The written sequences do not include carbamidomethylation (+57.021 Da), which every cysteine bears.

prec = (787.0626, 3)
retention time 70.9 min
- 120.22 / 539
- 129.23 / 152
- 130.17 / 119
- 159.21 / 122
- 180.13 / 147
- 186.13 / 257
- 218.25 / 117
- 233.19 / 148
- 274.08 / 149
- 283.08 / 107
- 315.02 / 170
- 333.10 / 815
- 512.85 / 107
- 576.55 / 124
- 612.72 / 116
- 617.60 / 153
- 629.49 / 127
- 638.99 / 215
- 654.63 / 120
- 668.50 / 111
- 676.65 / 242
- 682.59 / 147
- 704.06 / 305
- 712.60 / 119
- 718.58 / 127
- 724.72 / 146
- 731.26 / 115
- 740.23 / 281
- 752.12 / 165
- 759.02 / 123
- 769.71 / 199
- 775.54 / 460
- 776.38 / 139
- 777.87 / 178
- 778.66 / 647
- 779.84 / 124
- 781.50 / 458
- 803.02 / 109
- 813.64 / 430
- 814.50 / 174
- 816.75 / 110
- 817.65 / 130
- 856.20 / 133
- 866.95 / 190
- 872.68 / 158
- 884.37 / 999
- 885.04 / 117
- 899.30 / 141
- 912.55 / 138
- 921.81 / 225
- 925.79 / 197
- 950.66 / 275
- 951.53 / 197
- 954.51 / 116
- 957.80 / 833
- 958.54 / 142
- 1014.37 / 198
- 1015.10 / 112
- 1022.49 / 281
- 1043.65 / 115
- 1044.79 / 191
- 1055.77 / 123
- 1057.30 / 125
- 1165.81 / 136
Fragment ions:
ion	m/z
imm F	120.22
imm W	159.21
b2	186.13
y2	218.25
b3	333.10
y6	629.49
y18+++	638.99
y14++	740.23
y15++	775.54
prec-H2O+++	781.50
y8	813.64
y8 isotope	814.50
y17++	884.37
y9	950.66
y9 isotope	951.53
y18++	957.80
y19++	1014.37
b19++	1015.10
Match: NAFLM(+15.99)GCAGAWTLHPSQVALAK
Confidence: confident
PTMs: oxidation on M5
Monoisotopic mass: 2358.1613 Da
Error: +2.0 ppm
Intensity explained: 47%
Observed mass: 2358.166 Da
Stretches of unproven order: N1-A2, G6-C7, G9-L13, P15-S16, Q17-A19, A21-K22

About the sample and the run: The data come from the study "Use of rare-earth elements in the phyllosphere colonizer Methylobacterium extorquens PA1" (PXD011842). Biological source: Methylorubrum extorquens PA1. Conditions of this sample: strain: PA1; material: bacterial cells; setting: in planta (Arabidopsis thaliana phyllosphere). Protein digestion was performed with trypsin. Precursors were fragmented using HCD; instrument: Orbitrap Fusion. Fragments were measured at unit resolution, so match them within 0.5 m/z.